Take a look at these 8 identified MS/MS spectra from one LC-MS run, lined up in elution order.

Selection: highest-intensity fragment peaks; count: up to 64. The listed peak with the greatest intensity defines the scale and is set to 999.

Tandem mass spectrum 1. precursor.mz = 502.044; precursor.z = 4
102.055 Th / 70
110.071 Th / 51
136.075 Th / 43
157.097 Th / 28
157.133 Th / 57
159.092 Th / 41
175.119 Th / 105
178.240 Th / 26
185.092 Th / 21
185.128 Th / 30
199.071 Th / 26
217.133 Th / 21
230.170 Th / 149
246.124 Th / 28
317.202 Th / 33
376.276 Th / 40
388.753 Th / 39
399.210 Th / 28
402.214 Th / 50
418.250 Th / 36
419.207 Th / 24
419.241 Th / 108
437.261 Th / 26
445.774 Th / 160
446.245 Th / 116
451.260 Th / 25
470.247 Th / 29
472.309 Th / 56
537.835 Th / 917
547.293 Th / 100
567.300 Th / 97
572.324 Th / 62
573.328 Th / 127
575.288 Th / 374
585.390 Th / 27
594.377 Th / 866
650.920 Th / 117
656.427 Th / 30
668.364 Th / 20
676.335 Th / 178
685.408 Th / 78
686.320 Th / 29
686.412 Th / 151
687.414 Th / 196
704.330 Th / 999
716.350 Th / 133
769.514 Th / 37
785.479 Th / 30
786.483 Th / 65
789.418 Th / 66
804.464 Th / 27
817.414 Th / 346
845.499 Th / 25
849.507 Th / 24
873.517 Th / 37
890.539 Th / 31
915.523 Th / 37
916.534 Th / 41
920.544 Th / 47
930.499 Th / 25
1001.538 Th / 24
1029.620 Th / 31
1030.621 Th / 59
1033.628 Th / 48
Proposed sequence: [TMT6plex]-SEEEILAINK[TMT6plex]PFR at M+1 (prob. 0.99)
Monoisotopic mass: 2003.1457 Da
Peak labels:
- y1, 175.119
- y3, 419.241
- y4++, 388.753
- y5, 890.539
- y5++, 445.774
- y7++, 537.835
- y8++, 594.377
- y9++, 650.920
- b1, 317.202
- b2, 446.245
- b3, 575.288
- b4, 704.330
- b5, 817.414
- b6, 930.499
- b7, 1001.538
- b12++, 915.523
- y3-NH3, 402.214
- y5-NH3, 873.517
- y5-NH3++, 437.261
- b4-H2O, 686.320
- a2, 418.250
- a3, 547.293
- a4, 676.335
- a5, 789.418
- internal LA-CO, 157.133
- internal LA, 185.128
- internal NK[TMT6plex], 472.309
- internal INK[TMT6plex], 585.390
- internal AINK[TMT6plex], 656.427
- imm E, 102.055
- tag ion, 230.170

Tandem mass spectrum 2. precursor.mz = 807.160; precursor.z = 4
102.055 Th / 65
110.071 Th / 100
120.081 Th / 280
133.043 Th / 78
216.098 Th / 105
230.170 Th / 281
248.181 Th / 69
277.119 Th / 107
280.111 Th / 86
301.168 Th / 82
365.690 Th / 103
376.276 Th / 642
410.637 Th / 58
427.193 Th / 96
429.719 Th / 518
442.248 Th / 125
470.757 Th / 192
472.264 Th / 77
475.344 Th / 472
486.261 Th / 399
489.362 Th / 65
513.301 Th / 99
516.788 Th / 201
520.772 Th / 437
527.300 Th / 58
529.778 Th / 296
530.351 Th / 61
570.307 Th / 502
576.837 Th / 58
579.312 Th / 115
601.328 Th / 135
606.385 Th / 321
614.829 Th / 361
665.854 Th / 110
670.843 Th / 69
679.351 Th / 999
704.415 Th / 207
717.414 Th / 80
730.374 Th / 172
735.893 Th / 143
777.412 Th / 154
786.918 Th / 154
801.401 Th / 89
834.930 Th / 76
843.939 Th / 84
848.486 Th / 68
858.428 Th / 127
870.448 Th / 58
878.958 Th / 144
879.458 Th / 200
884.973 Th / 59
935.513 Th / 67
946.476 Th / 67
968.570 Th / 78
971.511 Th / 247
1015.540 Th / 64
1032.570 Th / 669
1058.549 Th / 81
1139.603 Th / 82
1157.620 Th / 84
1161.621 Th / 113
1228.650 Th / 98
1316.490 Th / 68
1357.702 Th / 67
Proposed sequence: [TMT6plex]-AYHEQLSVAEITNAC[Carbamidomethyl]FEPSNQMVK[TMT6plex] at M+1 (prob. 0.99)
Monoisotopic mass: 3223.6048 Da
Peak labels:
- y1, 376.276
- y2, 475.344
- y3, 606.385
- y5, 848.486
- y6, 935.513
- y7, 1032.570
- y7++, 516.788
- y8, 1161.621
- b3, 601.328
- b3++, 301.168
- b4, 730.374
- b4++, 365.690
- b5, 858.428
- b5++, 429.719
- b6, 971.511
- b6++, 486.261
- b7, 1058.549
- b7++, 529.778
- b8, 1157.620
- b8++, 579.312
- b9, 1228.650
- b9++, 614.829
- b10, 1357.702
- b10++, 679.351
- b11++, 735.893
- b14++, 878.958
- y4-NH3, 717.414
- y7-NH3, 1015.540
- b7-H2O++, 520.772
- b8-H2O, 1139.603
- b8-H2O++, 570.307
- b10-NH3++, 670.843
- b12-H2O++, 777.412
- b13-NH3++, 834.930
- b14-NH3++, 870.448
- internal TN, 216.098
- internal FE, 277.119
- internal PSNQ, 427.193
- imm E, 102.055
- imm H, 110.071
- imm F, 120.081
- imm C(cam), 133.043
- tag ion, 230.170
- b14++ M+1, 879.458

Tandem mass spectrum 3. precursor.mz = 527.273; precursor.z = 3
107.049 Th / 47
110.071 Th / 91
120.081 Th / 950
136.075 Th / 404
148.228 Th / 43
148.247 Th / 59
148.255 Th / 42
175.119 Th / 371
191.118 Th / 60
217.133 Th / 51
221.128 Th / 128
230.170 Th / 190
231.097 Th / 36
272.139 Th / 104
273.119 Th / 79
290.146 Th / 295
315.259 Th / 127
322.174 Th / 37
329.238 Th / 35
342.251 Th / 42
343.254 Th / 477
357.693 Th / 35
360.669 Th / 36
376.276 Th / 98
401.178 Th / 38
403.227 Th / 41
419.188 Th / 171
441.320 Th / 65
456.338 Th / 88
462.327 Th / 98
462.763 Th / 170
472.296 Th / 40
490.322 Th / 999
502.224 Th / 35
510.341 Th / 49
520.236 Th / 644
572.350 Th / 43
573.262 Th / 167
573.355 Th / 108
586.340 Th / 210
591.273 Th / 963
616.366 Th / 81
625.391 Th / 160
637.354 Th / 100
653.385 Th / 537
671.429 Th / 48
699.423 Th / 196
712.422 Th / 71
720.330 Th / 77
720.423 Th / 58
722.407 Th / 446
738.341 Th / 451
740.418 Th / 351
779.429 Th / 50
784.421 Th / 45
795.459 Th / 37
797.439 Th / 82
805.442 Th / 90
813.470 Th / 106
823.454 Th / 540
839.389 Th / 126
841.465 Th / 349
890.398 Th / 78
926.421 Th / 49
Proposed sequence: [TMT6plex]-LFYSTFATEDR at M+1 (prob. 0.99)
Monoisotopic mass: 1577.7929 Da
Peak labels:
- y1, 175.119
- y2, 290.146
- y3, 419.188
- y4, 520.236
- y5, 591.273
- y6, 738.341
- y7, 839.389
- y8, 926.421
- b1, 343.254
- b2, 490.322
- b3, 653.385
- b4, 740.418
- b5, 841.465
- y2-NH3, 273.119
- y3-H2O, 401.178
- y4-H2O, 502.224
- y5-H2O, 573.262
- y6-H2O, 720.330
- y6-H2O++, 360.669
- b4-H2O, 722.407
- b5-H2O, 823.454
- a1, 315.259
- a2, 462.327
- a3, 625.391
- a4, 712.422
- a5, 813.470
- internal TE, 231.097
- imm F, 120.081
- imm Y, 136.075
- tag ion, 230.170

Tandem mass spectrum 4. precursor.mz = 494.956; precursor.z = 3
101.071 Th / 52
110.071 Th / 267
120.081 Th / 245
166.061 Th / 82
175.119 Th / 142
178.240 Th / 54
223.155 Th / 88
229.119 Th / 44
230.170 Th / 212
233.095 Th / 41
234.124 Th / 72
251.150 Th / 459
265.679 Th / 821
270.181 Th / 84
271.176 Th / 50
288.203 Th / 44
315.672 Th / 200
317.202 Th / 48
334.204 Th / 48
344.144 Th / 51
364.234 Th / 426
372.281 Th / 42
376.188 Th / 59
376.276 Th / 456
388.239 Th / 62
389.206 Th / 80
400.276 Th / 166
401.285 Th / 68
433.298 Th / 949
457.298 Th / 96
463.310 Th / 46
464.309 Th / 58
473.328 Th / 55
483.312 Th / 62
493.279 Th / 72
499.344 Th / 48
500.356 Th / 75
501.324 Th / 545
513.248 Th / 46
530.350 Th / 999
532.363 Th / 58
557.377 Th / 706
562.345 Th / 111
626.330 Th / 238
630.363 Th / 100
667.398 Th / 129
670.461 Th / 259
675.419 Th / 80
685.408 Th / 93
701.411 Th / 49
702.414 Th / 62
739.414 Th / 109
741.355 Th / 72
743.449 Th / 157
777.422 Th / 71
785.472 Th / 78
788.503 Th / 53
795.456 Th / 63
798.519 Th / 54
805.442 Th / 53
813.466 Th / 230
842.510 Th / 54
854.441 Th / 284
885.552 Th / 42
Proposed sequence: LHLFDIDVPGK[TMT6plex] (prob. 0.99)
Monoisotopic mass: 1481.8445 Da
Peak labels:
- y1, 376.276
- y2, 433.298
- y3, 530.350
- y3++, 265.679
- b2, 251.150
- b3, 364.234
- b5, 626.330
- b6, 739.414
- b7, 854.441
- a2, 223.155
- internal DI, 229.119
- internal DID, 344.144
- internal LFD, 376.188
- internal HLFD, 513.248
- imm H, 110.071
- imm F, 120.081
- tag ion, 230.170

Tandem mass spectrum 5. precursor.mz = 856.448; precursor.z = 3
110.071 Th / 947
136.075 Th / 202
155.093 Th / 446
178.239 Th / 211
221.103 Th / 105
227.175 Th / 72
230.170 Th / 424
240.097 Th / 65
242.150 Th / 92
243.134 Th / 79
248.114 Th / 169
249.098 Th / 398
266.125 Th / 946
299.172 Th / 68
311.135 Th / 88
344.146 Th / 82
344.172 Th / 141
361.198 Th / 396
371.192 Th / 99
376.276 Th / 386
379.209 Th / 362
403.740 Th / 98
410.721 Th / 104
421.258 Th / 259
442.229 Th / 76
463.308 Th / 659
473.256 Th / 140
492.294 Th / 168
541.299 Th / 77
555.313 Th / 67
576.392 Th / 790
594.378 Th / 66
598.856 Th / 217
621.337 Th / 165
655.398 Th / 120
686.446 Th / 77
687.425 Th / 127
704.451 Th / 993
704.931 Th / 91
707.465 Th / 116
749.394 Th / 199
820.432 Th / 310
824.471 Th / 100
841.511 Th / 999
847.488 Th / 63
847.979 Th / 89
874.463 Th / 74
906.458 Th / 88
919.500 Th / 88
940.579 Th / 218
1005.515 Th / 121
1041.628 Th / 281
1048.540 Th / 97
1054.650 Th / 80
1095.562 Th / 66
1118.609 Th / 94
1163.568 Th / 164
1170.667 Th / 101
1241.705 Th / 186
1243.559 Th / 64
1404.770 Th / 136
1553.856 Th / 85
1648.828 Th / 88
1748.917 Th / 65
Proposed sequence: HQILEQAVEDYAETVHQLSK[TMT6plex] (prob. 0.99)
Monoisotopic mass: 2566.3230 Da
Peak labels:
- y1, 376.276
- y2, 463.308
- y3, 576.392
- y4, 704.451
- y5, 841.511
- y5++, 421.258
- y6, 940.579
- y7, 1041.628
- y8, 1170.667
- y9, 1241.705
- y10, 1404.770
- y12, 1648.828
- y13++, 874.463
- b2, 266.125
- b3, 379.209
- b4, 492.294
- b5, 621.337
- b6, 749.394
- b7, 820.432
- b7++, 410.721
- b8, 919.500
- b9, 1048.540
- b10, 1163.568
- y4-H2O, 686.446
- y4-NH3, 687.425
- b2-H2O, 248.114
- b2-NH3, 249.098
- b3-H2O, 361.198
- internal IL, 227.175
- internal QI, 242.150
- internal LE, 243.134
- internal QAV, 299.172
- internal VED, 344.146
- internal LEQ, 371.192
- internal LEQA, 442.229
- imm H, 110.071
- imm Y, 136.075
- tag ion, 230.170

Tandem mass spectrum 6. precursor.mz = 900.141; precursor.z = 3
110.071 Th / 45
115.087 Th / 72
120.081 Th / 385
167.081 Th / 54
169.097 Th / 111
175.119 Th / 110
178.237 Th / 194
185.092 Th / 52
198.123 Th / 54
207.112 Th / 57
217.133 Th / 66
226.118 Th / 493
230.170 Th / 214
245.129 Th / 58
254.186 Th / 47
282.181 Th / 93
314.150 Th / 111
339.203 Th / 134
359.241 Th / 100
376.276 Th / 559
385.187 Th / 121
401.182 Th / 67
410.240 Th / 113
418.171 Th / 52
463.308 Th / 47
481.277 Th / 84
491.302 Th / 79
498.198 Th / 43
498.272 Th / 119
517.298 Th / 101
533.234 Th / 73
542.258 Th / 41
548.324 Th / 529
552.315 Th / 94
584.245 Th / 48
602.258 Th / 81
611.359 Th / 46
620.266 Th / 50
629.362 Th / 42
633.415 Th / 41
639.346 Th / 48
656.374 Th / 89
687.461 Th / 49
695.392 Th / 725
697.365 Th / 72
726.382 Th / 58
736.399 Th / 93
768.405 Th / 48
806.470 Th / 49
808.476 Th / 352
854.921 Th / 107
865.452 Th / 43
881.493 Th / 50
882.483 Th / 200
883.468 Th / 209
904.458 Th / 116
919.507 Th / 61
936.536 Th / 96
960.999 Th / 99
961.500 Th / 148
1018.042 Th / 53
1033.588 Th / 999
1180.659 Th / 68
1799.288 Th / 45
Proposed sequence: ISFPAIQAAPSFSNSFPQIFGDK[TMT6plex] (prob. 0.90)
Monoisotopic mass: 2697.4005 Da
Peak labels:
- y1, 376.276
- y2, 491.302
- y3, 548.324
- y4, 695.392
- y5, 808.476
- y6, 936.536
- y7, 1033.588
- y7++, 517.298
- y8, 1180.659
- b6, 629.362
- y6-NH3, 919.507
- b5-H2O, 498.272
- b6-H2O, 611.359
- b9-H2O, 881.493
- internal PS-H2O, 167.081
- internal PA, 169.097
- internal PS, 185.092
- internal PQ-CO, 198.123
- internal FP-CO, 217.133
- internal PQ, 226.118
- internal FP, 245.129
- internal PAI, 282.181
- internal PQI, 339.203
- internal PAIQ, 410.240
- internal PAIQA, 481.277
- internal PSFSN, 533.234
- internal PAIQAA, 552.315
- internal PSFSNS, 620.266
- imm F, 120.081
- tag ion, 230.170

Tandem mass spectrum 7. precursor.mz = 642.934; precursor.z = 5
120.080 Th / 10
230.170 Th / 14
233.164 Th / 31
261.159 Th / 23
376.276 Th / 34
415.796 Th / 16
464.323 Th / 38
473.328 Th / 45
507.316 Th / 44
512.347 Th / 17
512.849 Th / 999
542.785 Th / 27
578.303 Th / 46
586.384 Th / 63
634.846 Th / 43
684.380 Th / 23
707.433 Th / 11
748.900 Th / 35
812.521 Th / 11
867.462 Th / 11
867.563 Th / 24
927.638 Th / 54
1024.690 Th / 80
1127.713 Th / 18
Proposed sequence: [TMT6plex]-FEALAAHDALVELSGAMNTTAC[Carbamidomethyl]SLMK[TMT6plex] at M+1 (prob. 0.90)
Monoisotopic mass: 3208.6336 Da
Peak labels:
- y1, 376.276
- y2, 507.316
- y4, 707.433
- y5, 867.462
- b8++, 542.785
- b9++, 578.303
- b10++, 634.846
- b11++, 684.380
- b12++, 748.900
- imm F, 120.080
- tag ion, 230.170

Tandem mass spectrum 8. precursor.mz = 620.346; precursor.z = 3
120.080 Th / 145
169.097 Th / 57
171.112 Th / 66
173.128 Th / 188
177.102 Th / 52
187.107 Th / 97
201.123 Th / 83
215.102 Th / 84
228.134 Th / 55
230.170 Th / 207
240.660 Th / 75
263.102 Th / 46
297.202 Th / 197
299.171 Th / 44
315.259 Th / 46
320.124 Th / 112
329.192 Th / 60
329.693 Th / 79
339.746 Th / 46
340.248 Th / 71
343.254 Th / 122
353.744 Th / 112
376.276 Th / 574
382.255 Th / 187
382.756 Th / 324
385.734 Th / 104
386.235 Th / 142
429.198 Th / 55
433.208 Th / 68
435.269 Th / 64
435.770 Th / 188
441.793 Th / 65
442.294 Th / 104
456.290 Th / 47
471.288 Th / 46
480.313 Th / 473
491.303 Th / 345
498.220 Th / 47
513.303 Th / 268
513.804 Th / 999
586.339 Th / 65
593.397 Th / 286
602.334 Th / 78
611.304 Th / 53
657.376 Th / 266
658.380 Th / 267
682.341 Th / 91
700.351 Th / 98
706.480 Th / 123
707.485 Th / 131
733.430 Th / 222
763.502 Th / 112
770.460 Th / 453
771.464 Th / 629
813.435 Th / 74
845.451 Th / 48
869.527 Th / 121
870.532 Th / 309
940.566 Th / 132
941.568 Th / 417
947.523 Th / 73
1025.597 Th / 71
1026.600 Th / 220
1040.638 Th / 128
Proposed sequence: SLADELALVDVLEDK[TMT6plex] (prob. 0.99)
Monoisotopic mass: 1858.0138 Da
Peak labels:
- y1, 376.276
- y2, 491.303
- y4, 733.430
- y6, 947.523
- b2, 201.123
- b7, 700.351
- b8, 813.435
- y3-H2O, 602.334
- b5-H2O, 498.220
- b6-H2O, 611.304
- b7-H2O, 682.341
- a2, 173.128
- tag ion, 230.170

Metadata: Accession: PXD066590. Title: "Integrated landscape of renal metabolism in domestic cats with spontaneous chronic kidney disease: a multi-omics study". Taxon: Felis catus. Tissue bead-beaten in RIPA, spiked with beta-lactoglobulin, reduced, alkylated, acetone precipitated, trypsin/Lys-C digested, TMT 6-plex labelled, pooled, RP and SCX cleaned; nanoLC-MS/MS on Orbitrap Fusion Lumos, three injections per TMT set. Proteins were digested with trypsin. Spectra were acquired on Orbitrap Fusion Lumos.